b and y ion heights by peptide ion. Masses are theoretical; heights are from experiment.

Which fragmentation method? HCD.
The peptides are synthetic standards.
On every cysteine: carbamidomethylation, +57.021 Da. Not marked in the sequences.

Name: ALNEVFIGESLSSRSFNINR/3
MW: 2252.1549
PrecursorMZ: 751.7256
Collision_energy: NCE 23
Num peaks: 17
185.128 4 b_2
299.171 3 b_3
428.214 6 b_4
497.265 1 y_8^2+
527.282 6 b_5
597.323 1 y_10^2+
640.839 2 y_11^2+
674.351 3 b_6
705.360 3 y_12^2+
733.871 21 y_13^2+
752.394 100 b_14^2+
787.435 2 b_7
790.413 10 y_14^2+
863.947 39 y_15^2+
913.481 14 y_16^2+
978.003 6 y_17^2+
1035.024 11 y_18^2+

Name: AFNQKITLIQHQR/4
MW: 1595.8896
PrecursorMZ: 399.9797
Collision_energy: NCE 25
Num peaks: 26
175.119 12 y_1
219.113 15 b_2
220.622 8 y_3^2+
284.651 5 y_4^2+
303.178 15 y_2
333.156 2 b_3
341.193 17 y_5^2+
379.568 2 y_9^3+
397.735 15 y_6^2+
422.254 3 y_10^3+
440.236 44 y_3
448.259 42 y_7^2+
460.269 88 y_11^3+
461.214 3 b_4
504.801 28 y_8^2+
509.291 100 y_12^3+
568.295 55 y_4
568.849 41 y_9^2+
589.309 3 b_5
632.878 10 y_10^2+
681.379 26 y_5
689.899 5 y_11^2+
702.393 2 b_6
794.463 7 y_6
895.511 8 y_7
1008.595 2 y_8

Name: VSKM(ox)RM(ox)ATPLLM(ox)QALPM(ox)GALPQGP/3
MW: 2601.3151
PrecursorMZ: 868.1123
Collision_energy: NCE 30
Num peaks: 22
116.071 16 y_1
173.092 30 y_2
301.151 8 y_3
398.203 100 y_4
511.287 6 y_5
574.302 2 b_10^2+
630.844 2 b_11^2+
704.361 3 b_12^2+
768.391 6 b_13^2+
803.909 11 b_14^2+
836.412 1 b_7
860.451 18 b_15^2+
883.434 6 y_9
937.459 5 b_8
1011.006 2 b_18^2+
1046.525 10 b_19^2+
1071.049 15 y_20^2+
1103.067 15 b_20^2+
1147.596 1 b_10
1215.622 2 b_22^2+
1260.680 2 b_11
1719.895 5 b_15

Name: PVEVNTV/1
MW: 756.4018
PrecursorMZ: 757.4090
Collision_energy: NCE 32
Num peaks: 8
197.128 37 b_2
219.134 4 y_2
326.171 100 b_3
333.177 4 y_3
425.239 35 b_4
432.245 1 y_4
539.282 12 b_5
640.330 6 b_6

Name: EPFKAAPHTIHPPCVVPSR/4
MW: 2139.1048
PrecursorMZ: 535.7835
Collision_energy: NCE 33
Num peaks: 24
175.119 10 y_1
180.106 4 y_3^2+
359.204 47 y_3
407.716 24 y_7^2+
456.242 100 y_8^2+
458.272 18 y_4
467.247 7 y_12^3+
499.598 12 y_13^3+
523.277 7 y_14^3+
524.771 6 y_9^2+
546.956 7 y_15^3+
557.341 14 y_5
573.303 1 b_5
581.313 3 y_10^2+
589.654 3 y_16^3+
631.837 13 y_11^2+
638.677 3 y_17^3+
700.367 9 y_12^2+
717.371 13 y_6
748.893 8 y_13^2+
814.424 21 y_7
819.930 5 y_15^2+
911.477 26 y_8
1048.536 3 y_9

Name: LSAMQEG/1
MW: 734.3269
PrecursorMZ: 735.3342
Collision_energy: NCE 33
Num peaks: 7
201.123 17 b_2
272.160 100 b_3
333.140 56 y_3
403.201 32 b_4
464.181 20 y_4
531.260 24 b_5
660.302 15 b_6

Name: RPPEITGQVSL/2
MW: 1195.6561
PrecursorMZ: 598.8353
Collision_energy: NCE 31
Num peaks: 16
132.102 20 y_1
219.134 54 y_2
254.161 3 b_2
318.202 3 y_3
347.698 7 b_6^2+
376.208 2 b_7^2+
440.238 22 b_8^2+
480.257 8 b_4
489.772 16 b_9^2+
533.288 15 b_10^2+
593.341 18 b_5
694.388 20 b_6
751.410 13 b_7
879.468 100 b_8
978.537 47 b_9
1065.569 11 b_10